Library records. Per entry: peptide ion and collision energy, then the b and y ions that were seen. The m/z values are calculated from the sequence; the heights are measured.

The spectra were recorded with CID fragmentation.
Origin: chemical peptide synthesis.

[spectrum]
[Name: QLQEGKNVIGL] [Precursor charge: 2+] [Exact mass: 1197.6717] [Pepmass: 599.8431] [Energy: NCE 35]
| mass | Abund | ion |
| --- | --- | --- |
| 505.785 | 100 | b9^2 |
| 449.243 | 63 | b8^2 |
| 897.479 | 61 | b8 |
| 534.296 | 49 | b10^2 |
| 700.435 | 42 | y7 |
| 829.478 | 33 | y8 |
| 957.536 | 32 | y9 |
| 1010.563 | 32 | b9 |
| 302.207 | 27 | y3 |
| 189.123 | 23 | y2 |
| 370.208 | 19 | b3 |
| 499.251 | 18 | b4 |
| 479.272 | 15 | y9^2 |
| 242.150 | 14 | b2 |
| 556.273 | 8 | b5 |
| 643.414 | 7 | y6 |
| 684.367 | 6 | b6 |
| 399.709 | 5 | b7^2 |
| 515.319 | 4 | y5 |
| 535.814 | 4 | y10^2 |
| 798.410 | 4 | b7 |
| 342.687 | 3 | b6^2 |
| 1067.584 | 3 | b10 |
| 401.276 | 2 | y4 |
| 1070.620 | 1 | y10 |

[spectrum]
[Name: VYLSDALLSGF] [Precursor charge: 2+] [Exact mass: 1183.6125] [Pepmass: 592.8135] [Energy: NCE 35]
| mass | Abund | ion |
| --- | --- | --- |
| 536.308 | 100 | y5 |
| 875.487 | 88 | b8 |
| 762.403 | 81 | b7 |
| 423.224 | 69 | y4 |
| 310.140 | 45 | y3 |
| 649.319 | 38 | b6 |
| 578.282 | 35 | b5 |
| 376.223 | 20 | b3 |
| 962.519 | 18 | b9 |
| 1019.541 | 18 | b10 |
| 223.108 | 17 | y2 |
| 809.404 | 14 | y8 |
| 607.345 | 11 | y6 |
| 263.139 | 8 | b2 |
| 463.255 | 8 | b4 |
| 722.372 | 8 | y7 |
| 922.488 | 3 | y9 |

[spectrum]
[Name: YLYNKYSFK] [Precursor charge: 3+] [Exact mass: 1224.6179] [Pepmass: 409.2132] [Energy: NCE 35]
| mass | Abund | ion |
| --- | --- | --- |
| 475.243 | 100 | y7^2 |
| 531.785 | 15 | y8^2 |
| 277.155 | 9 | b2 |
| 466.729 | 5 | b7^2 |
| 381.213 | 3 | y3 |
| 272.642 | 2 | y4^2 |
| 393.711 | 2 | y6^2 |
| 544.277 | 2 | y4 |

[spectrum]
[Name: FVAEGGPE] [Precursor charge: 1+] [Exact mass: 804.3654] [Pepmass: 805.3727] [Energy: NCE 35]
| mass | Abund | ion |
| --- | --- | --- |
| 561.267 | 100 | b6 |
| 559.236 | 97 | y6 |
| 488.199 | 51 | y5 |
| 245.113 | 31 | y2 |
| 359.156 | 28 | y4 |
| 447.224 | 23 | b4 |
| 504.245 | 21 | b5 |
| 302.135 | 13 | y3 |
| 658.320 | 11 | b7 |
| 318.181 | 6 | b3 |
| 247.144 | 4 | b2 |

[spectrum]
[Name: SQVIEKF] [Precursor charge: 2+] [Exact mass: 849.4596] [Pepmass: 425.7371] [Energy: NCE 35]
| mass | Abund | ion |
| --- | --- | --- |
| 635.376 | 100 | y5 |
| 216.098 | 64 | b2 |
| 536.308 | 54 | y4 |
| 315.166 | 37 | b3 |
| 685.388 | 25 | b6 |
| 166.086 | 20 | y1 |
| 557.293 | 15 | b5 |
| 294.181 | 8 | y2 |
| 343.198 | 8 | b6^2 |
| 382.221 | 2 | y6^2 |

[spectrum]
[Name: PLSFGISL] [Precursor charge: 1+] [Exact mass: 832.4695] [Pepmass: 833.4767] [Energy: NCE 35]
| mass | Abund | ion |
| --- | --- | --- |
| 615.350 | 100 | b6 |
| 702.382 | 36 | b7 |
| 502.266 | 25 | b5 |
| 536.308 | 15 | y5 |
| 623.340 | 12 | y6 |
| 445.245 | 10 | b4 |
| 298.176 | 7 | b3 |
| 332.218 | 2 | y3 |
| 736.424 | 2 | y7 |
| 389.239 | 1 | y4 |